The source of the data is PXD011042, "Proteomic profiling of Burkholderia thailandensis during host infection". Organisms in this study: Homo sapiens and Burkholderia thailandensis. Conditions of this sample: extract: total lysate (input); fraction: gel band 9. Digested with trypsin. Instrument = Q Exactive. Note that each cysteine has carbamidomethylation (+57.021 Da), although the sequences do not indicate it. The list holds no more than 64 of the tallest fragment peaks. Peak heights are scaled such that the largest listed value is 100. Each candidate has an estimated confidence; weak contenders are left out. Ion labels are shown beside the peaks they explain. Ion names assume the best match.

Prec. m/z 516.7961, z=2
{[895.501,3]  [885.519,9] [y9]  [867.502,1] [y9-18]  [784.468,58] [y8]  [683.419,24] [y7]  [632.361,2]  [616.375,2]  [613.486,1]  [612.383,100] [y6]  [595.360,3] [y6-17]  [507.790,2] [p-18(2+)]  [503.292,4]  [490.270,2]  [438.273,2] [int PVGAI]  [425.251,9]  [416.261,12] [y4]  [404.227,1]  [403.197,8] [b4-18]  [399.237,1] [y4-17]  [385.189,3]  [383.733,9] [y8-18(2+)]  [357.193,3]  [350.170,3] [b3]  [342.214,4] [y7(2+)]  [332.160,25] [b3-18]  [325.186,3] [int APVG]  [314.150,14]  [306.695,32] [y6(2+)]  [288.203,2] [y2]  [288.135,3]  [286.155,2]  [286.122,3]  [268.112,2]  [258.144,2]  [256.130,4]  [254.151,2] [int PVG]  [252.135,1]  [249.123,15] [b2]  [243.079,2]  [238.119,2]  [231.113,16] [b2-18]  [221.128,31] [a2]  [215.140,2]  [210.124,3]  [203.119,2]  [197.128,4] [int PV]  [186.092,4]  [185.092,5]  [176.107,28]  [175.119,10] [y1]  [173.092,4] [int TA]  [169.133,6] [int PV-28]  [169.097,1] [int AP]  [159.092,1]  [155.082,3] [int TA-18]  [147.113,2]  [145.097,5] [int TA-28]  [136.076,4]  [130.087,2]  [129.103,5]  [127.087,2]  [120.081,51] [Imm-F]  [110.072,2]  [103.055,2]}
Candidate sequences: {"FTTAPVGAIR": 0.99}
Calculated mass: 1031.5764 Da | Error: +1.2 ppm | Intensity explained: 78% | Backbone bonds with an ion: 7 of 9 | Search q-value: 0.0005 | Species: Burkholderia thailandensis | Residues the ladder does not order: P5-V6, G7-A8